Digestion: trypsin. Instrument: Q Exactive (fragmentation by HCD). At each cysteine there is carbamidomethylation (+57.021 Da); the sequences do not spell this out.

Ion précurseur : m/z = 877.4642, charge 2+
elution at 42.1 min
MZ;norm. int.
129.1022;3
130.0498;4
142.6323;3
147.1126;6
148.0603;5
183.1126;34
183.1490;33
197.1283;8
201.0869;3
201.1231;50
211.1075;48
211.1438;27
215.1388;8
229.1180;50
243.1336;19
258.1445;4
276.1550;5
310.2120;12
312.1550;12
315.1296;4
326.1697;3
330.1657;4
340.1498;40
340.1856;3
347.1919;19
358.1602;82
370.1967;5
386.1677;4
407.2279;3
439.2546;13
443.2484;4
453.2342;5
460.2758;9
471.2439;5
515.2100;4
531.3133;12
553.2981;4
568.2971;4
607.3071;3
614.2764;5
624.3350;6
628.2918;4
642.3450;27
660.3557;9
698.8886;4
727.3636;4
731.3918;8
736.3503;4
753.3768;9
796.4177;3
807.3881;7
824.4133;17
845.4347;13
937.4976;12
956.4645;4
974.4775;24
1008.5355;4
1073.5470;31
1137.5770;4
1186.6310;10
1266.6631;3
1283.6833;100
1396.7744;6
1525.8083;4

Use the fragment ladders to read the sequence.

The precursor sits at m/z 877.4642 with charge 2+, so the neutral mass is 1752.914 Da.

y series, read from the C-terminus, starting from water plus a proton (19.018):
y1 147.1126: +128.0948 = K
y2 276.1550: +129.0424 = E
y3 347.1919: +71.0369 = A
y4 460.2758: +113.0839 = L/I
y5 531.3133: +71.0375 = A
y6 660.3557: +129.0424 = E
y7 731.3918: +71.0361 = A
y8 845.4347: +114.0429 = N
y9 974.4775: +129.0428 = E
y10 1073.5470: +99.0695 = V
y11 1186.6310: +113.0840 = L/I
y12 1283.6833: +97.0523 = P
y13 1396.7744: +113.0911 = L/I
y14 1525.8083: +129.0339 = E
Delta mass, final y ion to intact peptide (MH+): 228.11 = a gap consistent with D + L/I, or E + V, or M + P

b series, read from the N-terminus, starting from a proton (1.007):
b2 229.1180: +228.1107 = a gap consistent with D + L/I, or E + V, or M + P
b3 358.1602: +129.0422 = E
b4 471.2439: +113.0837 = L/I
b5 568.2971: +97.0532 = P

So far the sequence reads [gap 228.1107]ELPLVENAEALAEK, with masses in place of the unread parts. I and L are not distinguished.

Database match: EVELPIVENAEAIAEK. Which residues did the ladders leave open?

Gap 228.1107 -> EV (228.111)
Whole peptide: calculated 1752.915 Da, measured 1752.914.

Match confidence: 99%
Matched peaks:
| m/z | ion |
|---|---|
| 1283.6833 | y12 |
| 358.1602 | b3 |
| 229.1180 | b2 |
| 201.1231 | a2 |
| 211.1075 | b2-H2O |
| 340.1498 | b3-H2O |
| 183.1490 | internal-LP-CO |
| 1073.5470 | y10 |
| 642.3450 | y12²⁺ |
| 211.1438 | internal-LP |
| 974.4775 | y9 |
| 243.1336 | internal-EL |
| 347.1919 | y3 |
| 439.2546 | internal-VELP |
| 845.4347 | y8 |
| 310.2120 | internal-PIV |
| 531.3133 | y5 |
| 1186.6310 | y11 |
| 460.2758 | y4 |
| 660.3557 | y6 |
| 215.1388 | internal-EL-CO |
| 731.3918 | y7 |
| 1396.7744 | y13 |
| 624.3350 | internal-PIVENA |
| 147.1126 | y1 |
| 276.1550 | y2 |
| 471.2439 | b4 |
| 453.2342 | b4-H2O |
| 258.1445 | y2-H2O |
| 553.2981 | internal-PIVEN |
| 443.2484 | y4-NH3 |
| 330.1657 | a3 |
| 386.1677 | internal-NAEA |
| 698.8886 | y13²⁺ |
| 315.1296 | internal-ENA |
| 1525.8083 | y14 |
| 956.4645 | y9-H2O |
| 568.2971 | b5 |
| 1266.6631 | y12-NH3 |
| 201.0869 | internal-AE |
| 129.1022 | y1-H2O |
| 340.1856 | internal-ELP |